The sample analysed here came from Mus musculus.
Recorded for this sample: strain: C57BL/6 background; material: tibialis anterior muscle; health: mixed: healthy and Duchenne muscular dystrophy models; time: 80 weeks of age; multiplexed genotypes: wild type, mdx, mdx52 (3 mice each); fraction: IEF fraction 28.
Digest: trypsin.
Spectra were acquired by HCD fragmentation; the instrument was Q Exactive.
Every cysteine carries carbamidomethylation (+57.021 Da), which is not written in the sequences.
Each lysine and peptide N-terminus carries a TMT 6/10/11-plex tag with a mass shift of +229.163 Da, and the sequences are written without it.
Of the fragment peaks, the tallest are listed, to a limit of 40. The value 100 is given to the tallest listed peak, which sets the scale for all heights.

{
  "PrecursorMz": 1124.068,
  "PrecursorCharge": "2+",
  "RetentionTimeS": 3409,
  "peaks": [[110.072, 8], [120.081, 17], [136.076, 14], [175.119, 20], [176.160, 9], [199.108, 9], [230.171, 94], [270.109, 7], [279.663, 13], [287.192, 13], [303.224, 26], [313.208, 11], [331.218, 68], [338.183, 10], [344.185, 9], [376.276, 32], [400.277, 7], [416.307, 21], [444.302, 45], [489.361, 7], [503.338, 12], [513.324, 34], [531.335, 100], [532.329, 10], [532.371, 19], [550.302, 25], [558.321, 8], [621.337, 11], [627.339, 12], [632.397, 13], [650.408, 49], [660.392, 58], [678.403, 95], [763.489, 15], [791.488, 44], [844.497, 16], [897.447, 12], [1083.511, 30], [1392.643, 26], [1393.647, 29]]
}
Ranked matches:
1) TISFIPPDGEFELM[Oxidation]SYR	90%
Elemental formula: C100[13C]4H156N21[15N]O31S | Calculated monoisotopic mass: 2246.1132 Da | Protein: AP-1 complex subunit mu-1 (Ap1m1, P35585) | Taxon: Mus musculus
Peak labels: 531.335 (b3); 678.403 (b4); 230.171 (tag ion); 331.218 (b1); 660.392 (b4-H2O); 650.408 (a4); 444.302 (b2); 791.488 (b5); 513.324 (b3-H2O); 1083.511 (y9-CH4SO); 1393.647 (y12-CH4SO iso1); 303.224 (a1); 1392.643 (y12-CH4SO); 416.307 (a2); 175.119 (y1); 120.081 (imm. F); 763.489 (a5); 136.076 (imm. Y); 503.338 (a3); 897.447 (y7-CH4SO); 621.337 (y5-CH4SO); 338.183 (y2); 270.109 (int(PDG))